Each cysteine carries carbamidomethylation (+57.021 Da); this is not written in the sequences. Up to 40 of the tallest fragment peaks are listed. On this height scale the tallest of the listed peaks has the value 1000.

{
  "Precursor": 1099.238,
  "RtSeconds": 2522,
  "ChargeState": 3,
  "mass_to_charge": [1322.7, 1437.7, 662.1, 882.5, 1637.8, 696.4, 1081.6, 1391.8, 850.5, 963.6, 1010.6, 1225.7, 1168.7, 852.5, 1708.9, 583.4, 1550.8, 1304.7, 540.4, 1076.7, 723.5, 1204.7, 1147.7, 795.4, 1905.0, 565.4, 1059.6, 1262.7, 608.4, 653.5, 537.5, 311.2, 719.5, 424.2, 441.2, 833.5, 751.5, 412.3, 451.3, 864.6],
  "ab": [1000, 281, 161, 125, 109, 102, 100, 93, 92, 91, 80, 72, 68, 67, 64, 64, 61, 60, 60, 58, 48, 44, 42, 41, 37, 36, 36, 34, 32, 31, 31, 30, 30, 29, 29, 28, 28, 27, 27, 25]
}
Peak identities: 412.3 is b4 | 451.3 is y3 | 540.4 is b5 | 565.4 is y4 | 662.1 is y12++ | 696.4 is y5 | 719.5 is y13++ | 723.5 is a7 | 751.5 is b7 | 795.4 is y6 | 833.5 is b8-NH3 | 850.5 is b8 | 882.5 is y7 | 963.6 is b9 | 1010.6 is y8 | 1059.6 is b10-NH3 | 1076.7 is b10 | 1081.6 is y9 | 1147.7 is b11 | 1168.7 is y10 | 1225.7 is y11 | 1262.7 is b12 | 1304.7 is y12-H2O | 1322.7 is y12 | 1391.8 is b13 | 1437.7 is y13 | 1550.8 is y14 | 1637.8 is y15 | 1708.9 is y16 | 1905.0 is y18
Candidates:
* ALVQQPNVLLADEPVASLDPGSAQSVMNYLR: very high
Molecular formula: C144H235N39O47S; Share of listed intensity explained: 89%; Cleavages seen: 23 of 30; Measured neutral mass: 3294.692 Da; Residues the ladder does not order: A1-Q4, P6-N7, P14-V15, Y29-R31

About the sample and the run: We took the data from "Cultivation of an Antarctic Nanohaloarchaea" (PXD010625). Conditions of this sample: run type: fraction series; organism: Candidatus Nanohaloarchaeum antarcticus with Halorubrum lacusprofundi (enrichment co-culture); material: cells (whole cell protein extract); extract: SDS-PAGE gel slice, in-gel trypsin digest; fraction: gel slice below 52 kDa. The protease used was trypsin. The measurements were made on Orbitrap Fusion Lumos. Fragment masses are of low resolution, good to about 0.5 m/z.